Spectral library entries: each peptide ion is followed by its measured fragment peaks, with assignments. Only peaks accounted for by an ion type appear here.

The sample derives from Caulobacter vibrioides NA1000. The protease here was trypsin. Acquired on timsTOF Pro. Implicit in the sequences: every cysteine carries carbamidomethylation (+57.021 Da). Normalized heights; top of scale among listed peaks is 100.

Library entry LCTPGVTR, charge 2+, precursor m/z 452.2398
529.307 = 100 = y5
630.356 = 64 = y6
790.389 = 29 = y7
375.233 = 11 = y3
512.281 = 7 = y5-NH3
276.171 = 6 = y2
432.255 = 6 = y4
262.086 = 6 = internal-CT
306.678 = 6 = y6-H2O++
274.126 = 6 = b2
511.300 = 5 = y5-H2O
772.385 = 4 = y7-H2O
Reliability: very high

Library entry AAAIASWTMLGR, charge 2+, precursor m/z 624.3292
921.460 = 100 = y8
850.422 = 97 = y7
577.310 = 32 = y5
476.261 = 23 = y4
763.385 = 22 = y6
903.439 = 18 = b9
398.234 = 12 = b5
671.356 = 8 = b7
553.288 = 7 = y10++
Reliability: very high